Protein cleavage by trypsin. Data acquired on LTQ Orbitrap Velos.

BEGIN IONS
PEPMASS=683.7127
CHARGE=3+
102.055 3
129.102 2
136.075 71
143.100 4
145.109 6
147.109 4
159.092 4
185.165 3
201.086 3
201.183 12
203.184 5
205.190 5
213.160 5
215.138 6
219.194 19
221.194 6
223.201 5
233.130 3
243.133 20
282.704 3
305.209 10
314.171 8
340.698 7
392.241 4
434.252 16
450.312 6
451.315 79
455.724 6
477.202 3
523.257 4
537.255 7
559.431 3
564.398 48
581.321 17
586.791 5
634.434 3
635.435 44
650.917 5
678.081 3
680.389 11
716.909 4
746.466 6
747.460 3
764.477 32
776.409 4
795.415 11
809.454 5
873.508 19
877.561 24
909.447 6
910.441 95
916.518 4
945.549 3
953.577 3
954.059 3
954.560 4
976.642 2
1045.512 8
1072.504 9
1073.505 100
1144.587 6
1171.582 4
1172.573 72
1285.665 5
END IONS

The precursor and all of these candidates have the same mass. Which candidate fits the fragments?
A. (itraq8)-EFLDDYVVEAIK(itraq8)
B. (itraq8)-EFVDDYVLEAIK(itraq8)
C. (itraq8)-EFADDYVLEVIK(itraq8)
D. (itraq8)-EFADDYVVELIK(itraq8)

B fits best. The matched b and y ions number 8 for A, 14 for B, 5 for C and 5 for D.

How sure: secure, 99%
Assignments: immonium E 102.06; immonium Y 136.08; VL-28 internal 185.17; EA internal 201.09; VL internal 213.16; LE-28 internal 215.14; LE internal 243.13; y2(2+) 282.70; cleaved tag 305.21; LEA internal 314.17; b1 434.25; y1 451.32; y2 564.40; b2 581.32; y3 635.44; b3 680.39; y4-18 746.47; y4 764.48; b4 795.42; y5 877.56; b5 910.44; a6 1045.51; b6 1073.51; b7 1172.57; b8 1285.67